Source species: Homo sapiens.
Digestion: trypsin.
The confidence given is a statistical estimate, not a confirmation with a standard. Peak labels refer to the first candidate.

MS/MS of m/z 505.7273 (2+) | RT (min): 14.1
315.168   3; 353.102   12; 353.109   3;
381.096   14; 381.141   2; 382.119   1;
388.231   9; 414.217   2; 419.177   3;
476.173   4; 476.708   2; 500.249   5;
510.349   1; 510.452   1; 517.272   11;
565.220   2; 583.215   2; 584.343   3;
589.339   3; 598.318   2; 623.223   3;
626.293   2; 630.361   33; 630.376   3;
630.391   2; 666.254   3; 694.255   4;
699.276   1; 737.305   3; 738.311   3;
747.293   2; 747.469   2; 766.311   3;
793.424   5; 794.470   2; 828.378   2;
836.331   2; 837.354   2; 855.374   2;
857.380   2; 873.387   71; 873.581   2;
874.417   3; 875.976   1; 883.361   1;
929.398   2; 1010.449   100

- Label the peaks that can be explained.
  y4 388.231, y5 517.272, y6 630.361, y7 873.387, b2 381.096, b4 623.223, b5 694.255, b7 836.331, y5-NH3 500.249, y7-H2O 855.374, b3-H2O 476.173, b6-H2O 747.293, a2 353.102, precursor 1010.449

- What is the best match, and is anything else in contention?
  HY(+79.97)LEAAAR
How sure: almost certain, 99%

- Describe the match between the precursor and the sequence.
  Calc. m/z 505.7264, error +1.8 ppm.

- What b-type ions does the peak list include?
  b2, b4, b5 and b7.

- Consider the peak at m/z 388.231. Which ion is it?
  For m/z 388.231, the assignment is y4: the last 4 residues (AAAR), charge 1+.